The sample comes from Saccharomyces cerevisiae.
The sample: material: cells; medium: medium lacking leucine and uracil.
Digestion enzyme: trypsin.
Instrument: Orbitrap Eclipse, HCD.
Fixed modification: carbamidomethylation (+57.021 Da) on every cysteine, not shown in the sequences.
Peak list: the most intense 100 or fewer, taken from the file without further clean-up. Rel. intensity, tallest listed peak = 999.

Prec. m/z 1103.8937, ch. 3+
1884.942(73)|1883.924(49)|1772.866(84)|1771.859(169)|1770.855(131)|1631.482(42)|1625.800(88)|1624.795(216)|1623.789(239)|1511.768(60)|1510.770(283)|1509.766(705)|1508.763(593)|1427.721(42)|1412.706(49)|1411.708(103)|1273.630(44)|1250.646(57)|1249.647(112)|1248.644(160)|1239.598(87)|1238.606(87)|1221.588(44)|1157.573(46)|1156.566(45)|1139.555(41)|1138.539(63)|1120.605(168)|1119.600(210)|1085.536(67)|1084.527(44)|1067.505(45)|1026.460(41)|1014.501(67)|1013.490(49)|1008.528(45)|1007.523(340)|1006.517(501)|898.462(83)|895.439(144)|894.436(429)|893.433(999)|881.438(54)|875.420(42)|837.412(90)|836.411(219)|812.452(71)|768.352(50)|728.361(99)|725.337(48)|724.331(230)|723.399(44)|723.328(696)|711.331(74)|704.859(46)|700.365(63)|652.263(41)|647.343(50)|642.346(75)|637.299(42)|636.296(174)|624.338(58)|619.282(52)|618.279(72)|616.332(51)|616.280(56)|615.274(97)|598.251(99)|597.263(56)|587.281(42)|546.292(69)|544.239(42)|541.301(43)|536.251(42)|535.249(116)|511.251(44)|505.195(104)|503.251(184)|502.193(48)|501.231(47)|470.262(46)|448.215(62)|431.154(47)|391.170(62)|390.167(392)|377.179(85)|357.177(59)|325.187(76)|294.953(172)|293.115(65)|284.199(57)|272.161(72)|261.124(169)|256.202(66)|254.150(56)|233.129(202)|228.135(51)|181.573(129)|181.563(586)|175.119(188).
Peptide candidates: {"INSNDAIK(ac)DAATK(ac)LFDPYEILGISTSASDR": 0.90}
Elemental formula: C144H229N37O52
Calculated monoisotopic mass: 3308.6412 Da
Mass error: +5.4 ppm
Share of listed intensity explained: 83%
Bond coverage: 22 of 29
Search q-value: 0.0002
Protein match: Protein translocation protein SEC63 (SEC63, P14906)
Protein positions: 110-139
Neutral mass: 3308.659 Da
Order not shown by the fragments: I1-N2, S3-D5, A11-L14, S28-D29
Fragment annotation:
| m/z | ion |
|---|---|
| 175.119 | y_1 |
| 228.135 | b_2 |
| 233.129 | int PY-CO |
| 254.150 | int TK(ac)-H2O |
| 256.202 | int IK(ac)-CO |
| 261.124 | int PY |
| 272.161 | int TK(ac) |
| 284.199 | int IK(ac) |
| 293.115 | int YE |
| 357.177 | int K(ac)DA |
| 377.179 | y_3 |
| 390.167 | int PYE |
| 391.170 | int PYE isotope |
| 431.154 | int NSND |
| 448.215 | y_4 |
| 470.262 | int DAIK(ac) |
| 503.251 | int PYEI |
| 505.195 | int DPYE |
| 535.249 | y_5 |
| 536.251 | y_5 isotope |
| 544.239 | b_5 |
| 546.292 | int K(ac)LFD |
| 587.281 | a_6 |
| 597.263 | b_6-H2O |
| 598.251 | b_6-NH3 |
| 615.274 | b_6 |
| 616.280 | b_6 isotope |
| 616.332 | int PYEIL |
| 618.279 | y_6-H2O |
| 619.282 | y_6-H2O isotope |
| 636.296 | y_6 |
| 637.299 | y_6 isotope |
| 700.365 | a_7 |
| 704.859 | b_13-H2O 2+ |
| 711.331 | b_7-NH3 |
| 723.328 | y_7 |
| 724.331 | y_7 isotope |
| 725.337 | y_7 2nd isotope |
| 728.361 | b_7 |
| 836.411 | y_8 |
| 837.412 | y_8 isotope |
| 875.420 | y_9-H2O |
| 881.438 | b_8-NH3 |
| 893.433 | y_9 |
| 894.436 | y_9 isotope |
| 895.439 | y_9 2nd isotope |
| 898.462 | b_8 |
| 1006.517 | y_10 |
| 1007.523 | y_10 isotope |
| 1008.528 | y_10 2nd isotope |
| 1013.490 | b_9 |
| 1067.505 | b_10-NH3 |
| 1084.527 | b_10 |
| 1119.600 | y_11 |
| 1120.605 | y_11 isotope |
| 1138.539 | b_11-NH3 |
| 1238.606 | b_12-H2O |
| 1248.644 | y_12 |
| 1249.647 | y_12 isotope |
| 1250.646 | y_12 2nd isotope |
| 1411.708 | y_13 |
| 1412.706 | y_13 isotope |
| 1508.763 | y_14 |
| 1509.766 | y_14 isotope |
| 1510.770 | y_14 2nd isotope |
| 1511.768 | y_14 3rd isotope |
| 1623.789 | y_15 |
| 1624.795 | y_15 isotope |
| 1625.800 | y_15 2nd isotope |
| 1770.855 | y_16 |
| 1771.859 | y_16 isotope |
| 1772.866 | y_16 2nd isotope |